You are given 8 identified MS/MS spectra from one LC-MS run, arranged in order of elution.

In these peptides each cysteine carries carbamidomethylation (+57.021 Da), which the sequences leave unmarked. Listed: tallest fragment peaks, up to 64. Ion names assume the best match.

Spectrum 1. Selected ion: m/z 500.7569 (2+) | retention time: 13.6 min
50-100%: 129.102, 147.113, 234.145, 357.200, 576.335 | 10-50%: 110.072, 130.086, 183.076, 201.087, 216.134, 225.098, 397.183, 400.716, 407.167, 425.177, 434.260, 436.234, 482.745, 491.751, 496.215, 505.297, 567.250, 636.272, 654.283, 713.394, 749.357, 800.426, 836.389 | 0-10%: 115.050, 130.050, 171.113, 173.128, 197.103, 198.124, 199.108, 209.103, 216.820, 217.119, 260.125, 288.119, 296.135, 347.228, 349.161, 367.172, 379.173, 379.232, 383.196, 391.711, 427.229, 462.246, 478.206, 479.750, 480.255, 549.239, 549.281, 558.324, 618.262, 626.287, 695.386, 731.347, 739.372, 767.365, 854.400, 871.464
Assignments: imm(H) (110.07); y1-H2O (129.10); b1 (130.05); y1-NH3 (130.09); y1 (147.11); b2-H2O (183.08); internal-SH-CO (197.10); b2 (201.09); internal-HA (209.10); y2-H2O (216.13); y2-NH3 (217.12); internal-SH (225.10); y2 (234.15); a3 (260.13); b3 (288.12); internal-ASH (296.14); y3 (347.23); y7(2+) (357.20); internal-ASHA (367.17); y8-H2O(2+) (391.71); a4 (397.18); y8(2+) (400.72); b4-H2O (407.17); b4 (425.18); y9-H2O(2+) (427.23); y4 (434.26); y9(2+) (436.23); b5-H2O (478.21); precursor-H2O(2+) (491.75); b5 (496.22); y5 (505.30); b6-H2O (549.24); y6-H2O (558.32); b6 (567.25); y6 (576.34); a7 (626.29); b7-H2O (636.27); b7 (654.28); y7-H2O (695.39); y7 (713.39); a8 (739.37); b8-H2O (749.36); b8 (767.37); y8 (800.43); b9-H2O (836.39); b9 (854.40); y9 (871.46)
Peptide: [Acetyl]-SASHAASISK (0.99)
PTMs: acetylation on the N-terminus | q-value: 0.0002 | Source protein: 40S ribosomal protein S3 (A0A0F7SFI7)

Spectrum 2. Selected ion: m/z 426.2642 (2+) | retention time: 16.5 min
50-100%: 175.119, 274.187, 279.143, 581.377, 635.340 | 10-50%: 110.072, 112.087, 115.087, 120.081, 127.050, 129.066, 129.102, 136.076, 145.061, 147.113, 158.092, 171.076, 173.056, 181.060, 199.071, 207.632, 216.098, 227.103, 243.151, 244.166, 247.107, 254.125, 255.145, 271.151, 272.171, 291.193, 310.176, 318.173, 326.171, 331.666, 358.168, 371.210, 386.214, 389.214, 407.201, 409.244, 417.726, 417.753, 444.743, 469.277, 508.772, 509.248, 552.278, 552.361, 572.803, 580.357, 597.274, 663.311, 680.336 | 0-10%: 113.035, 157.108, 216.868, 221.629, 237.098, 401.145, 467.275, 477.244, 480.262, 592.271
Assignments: imm(R-NH3) (112.09); y1-H2O (157.11); y1-NH3 (158.09); y1 (175.12); b2-NH3 (254.13); y2-NH3 (255.15); b2 (271.15); y2 (272.17); y5(2+) (291.19); precursor-NH3(2+) (417.75); b4 (467.28); a5 (552.36); b5 (580.36); y5 (581.38)
Peptide: NRPVIPR (0.95)
PTMs: none | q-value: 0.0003 | Source protein: Nucleolar GTP-binding protein 1 (A0A0F7SWH5)

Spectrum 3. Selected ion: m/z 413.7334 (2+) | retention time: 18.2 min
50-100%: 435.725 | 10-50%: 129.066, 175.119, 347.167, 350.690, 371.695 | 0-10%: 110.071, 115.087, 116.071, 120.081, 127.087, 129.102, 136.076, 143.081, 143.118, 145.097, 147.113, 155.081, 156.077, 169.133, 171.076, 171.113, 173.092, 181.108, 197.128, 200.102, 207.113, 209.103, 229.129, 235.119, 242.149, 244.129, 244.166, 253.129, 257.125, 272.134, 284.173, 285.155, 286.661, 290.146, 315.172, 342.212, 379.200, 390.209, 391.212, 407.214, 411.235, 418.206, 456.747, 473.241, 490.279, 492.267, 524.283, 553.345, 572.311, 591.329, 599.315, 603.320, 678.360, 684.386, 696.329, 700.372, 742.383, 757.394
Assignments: imm(H) (110.07); a2 (115.09); y1-H2O (129.10); b2 (143.08); y1 (147.11); y2 (284.17); y5 (553.35); y6 (684.39)
Peptide: AAMGVLHK (0.90)
PTMs: none | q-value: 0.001 | Source protein: Nucleolar protein-like/EBNA1-binding protein (A0A0F7SS23)

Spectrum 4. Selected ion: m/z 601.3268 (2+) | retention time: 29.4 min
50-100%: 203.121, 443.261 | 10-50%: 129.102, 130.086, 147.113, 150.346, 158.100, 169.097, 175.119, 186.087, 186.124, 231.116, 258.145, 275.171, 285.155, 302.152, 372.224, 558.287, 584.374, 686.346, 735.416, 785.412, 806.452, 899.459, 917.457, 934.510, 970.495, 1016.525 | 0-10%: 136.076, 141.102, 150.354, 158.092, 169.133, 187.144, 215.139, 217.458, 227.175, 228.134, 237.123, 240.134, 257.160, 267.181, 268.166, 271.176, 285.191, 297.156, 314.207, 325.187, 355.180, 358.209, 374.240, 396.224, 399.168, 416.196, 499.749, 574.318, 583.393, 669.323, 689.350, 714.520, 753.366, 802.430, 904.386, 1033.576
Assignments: y1-H2O (129.10); y1-NH3 (130.09); y1 (147.11); b2-NH3 (169.10); b2 (186.12); y2-H2O (257.16); y2-NH3 (258.15); b3-H2O (267.18); b3-NH3 (268.17); y2 (275.17); b3 (285.19); y3 (374.24); y5 (574.32); y6 (689.35); y7 (802.43); y8 (917.46); y9 (1016.53)
Peptide: GKVDLDAEVQK (0.99)
PTMs: none | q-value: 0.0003 | Source protein: Valine--tRNA ligase, mitochondrial (A0A0F7SVW6)
Another precursor seems to contribute: MVANVQDPAQK, 2+, precursor 600.81. Ions: b2 (231.12); b3 (302.15); b4 (416.20); y4 (443.26); y5 (558.29); y6 (686.35); y7 (785.41); y8 (899.46); y9 (970.50)

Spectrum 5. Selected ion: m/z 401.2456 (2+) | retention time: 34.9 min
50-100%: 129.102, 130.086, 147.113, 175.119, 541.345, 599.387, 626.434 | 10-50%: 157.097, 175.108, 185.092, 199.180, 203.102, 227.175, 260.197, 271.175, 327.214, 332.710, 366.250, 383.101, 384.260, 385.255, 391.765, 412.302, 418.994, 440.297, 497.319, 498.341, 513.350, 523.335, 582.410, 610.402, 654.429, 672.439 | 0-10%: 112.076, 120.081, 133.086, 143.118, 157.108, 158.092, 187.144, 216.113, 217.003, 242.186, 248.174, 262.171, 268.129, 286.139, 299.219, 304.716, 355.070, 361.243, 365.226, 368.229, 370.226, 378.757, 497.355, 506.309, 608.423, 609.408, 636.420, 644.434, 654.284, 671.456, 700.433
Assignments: y1-H2O (157.11); y1-NH3 (158.09); a2 (175.11); y1 (175.12); b2-H2O (185.09); b2 (203.10); y2-NH3 (271.18); b3-H2O (286.14); y3-NH3 (368.23); y3 (385.26); y4 (498.34); y5 (599.39); y6 (700.43)
Peptide: TTTLPLR (0.99)
PTMs: none | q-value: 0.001 | Source protein: NADPH:adrenodoxin oxidoreductase, mitochondrial (A0A0F7SHS8)

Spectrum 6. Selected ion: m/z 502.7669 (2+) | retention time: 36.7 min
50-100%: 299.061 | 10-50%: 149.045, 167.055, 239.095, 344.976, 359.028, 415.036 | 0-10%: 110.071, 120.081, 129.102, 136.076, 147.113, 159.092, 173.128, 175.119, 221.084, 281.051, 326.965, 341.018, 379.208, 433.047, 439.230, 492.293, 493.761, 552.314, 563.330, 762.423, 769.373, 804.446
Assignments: imm(F) (120.08); y1 (175.12); y3 (379.21); y4 (492.29); precursor-H2O(2+) (493.76); y5 (563.33); y7 (762.42)
Peptide: QNAQALGFR (0.90)
PTMs: none | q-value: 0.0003 | Source protein: Aldo-keto reductase family (A0A0F7SR71)

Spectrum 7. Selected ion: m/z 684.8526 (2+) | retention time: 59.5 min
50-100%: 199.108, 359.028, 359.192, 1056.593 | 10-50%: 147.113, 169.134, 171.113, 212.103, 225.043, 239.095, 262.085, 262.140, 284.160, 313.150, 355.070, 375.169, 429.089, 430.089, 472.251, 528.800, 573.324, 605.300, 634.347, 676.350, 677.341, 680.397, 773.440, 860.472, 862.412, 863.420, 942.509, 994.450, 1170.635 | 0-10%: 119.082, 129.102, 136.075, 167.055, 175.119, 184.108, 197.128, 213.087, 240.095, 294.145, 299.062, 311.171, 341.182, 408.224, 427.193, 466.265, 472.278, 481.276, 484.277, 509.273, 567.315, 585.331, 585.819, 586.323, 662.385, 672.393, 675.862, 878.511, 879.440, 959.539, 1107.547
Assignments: a2 (171.11); y1 (175.12); b2 (199.11); b4 (313.15); b5 (427.19); y4 (472.25); y5 (585.33); y8-CH4SO (878.51); b9-H2O (879.44); y8 (942.51)
Peptide: TPGGNPLM[Oxidation]IPAER (0.99)
PTMs: oxidation on M8 | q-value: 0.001 | Source protein: F1-ATP synthase assembly protein (A0A0F7SQV3)
Another precursor seems to contribute: TPNPVSTVTLPDK, 2+, precursor 684.87. Ions: y1 (147.11); y2 (262.14); y3 (359.19); y4 (472.28); b5 (509.27); y5 (573.32); y6 (672.39); y7 (773.44); y8 (860.47); y9 (959.54); y10 (1056.59); y11 (1170.64)

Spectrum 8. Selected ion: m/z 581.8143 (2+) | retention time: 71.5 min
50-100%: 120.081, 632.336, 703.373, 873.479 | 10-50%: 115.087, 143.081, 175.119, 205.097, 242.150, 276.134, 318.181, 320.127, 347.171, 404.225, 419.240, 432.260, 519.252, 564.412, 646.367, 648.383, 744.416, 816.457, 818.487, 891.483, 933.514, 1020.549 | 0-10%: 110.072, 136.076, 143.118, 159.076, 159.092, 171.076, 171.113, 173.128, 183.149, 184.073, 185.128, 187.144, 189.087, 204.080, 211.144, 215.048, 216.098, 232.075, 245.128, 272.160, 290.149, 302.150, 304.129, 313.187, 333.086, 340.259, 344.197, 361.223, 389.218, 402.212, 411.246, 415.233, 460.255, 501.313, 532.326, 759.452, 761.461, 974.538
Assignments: a2 (115.09); imm(F) (120.08); b2 (143.08); internal-GL-CO (143.12); internal-GL (171.11); y1 (175.12); internal-LA (185.13); internal-FG (205.10); internal-GLA (242.15); internal-AFG (276.13); b3 (290.15); internal-FGL (318.18); b4 (347.17); internal-AFGL (389.22); y3 (404.23); a5 (432.26); b5 (460.26); y4 (519.25); y5 (632.34); y6 (703.37); y7 (816.46); y8 (873.48); y9 (1020.55)
Peptide: AAFGLALDTQR (0.99)
PTMs: none | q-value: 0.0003 | Source protein: Voltage-dependent ion-selective channel (A0A0F7SW09)
Another precursor seems to contribute: ACDGIFQVVR, 2+, precursor 582.80. Ions: b2 (232.08); y4 (501.31); y5 (648.38); y7 (818.49); y8 (933.51)

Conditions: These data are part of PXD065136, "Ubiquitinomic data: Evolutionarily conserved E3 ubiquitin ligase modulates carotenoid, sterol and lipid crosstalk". The biological source of the sample is Phaffia rhodozyma. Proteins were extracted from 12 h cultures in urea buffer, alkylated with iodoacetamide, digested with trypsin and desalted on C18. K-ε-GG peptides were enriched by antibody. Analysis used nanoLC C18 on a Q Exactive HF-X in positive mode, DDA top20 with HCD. Experimental condition: strain: CBS 6938; material: cells; time: 12 h culture; extract: K-ε-GG ubiquitin remnant peptide enrichment. Protein cleavage by trypsin. Mass spectrometer: Q Exactive HF-X. Fragmentation method: HCD.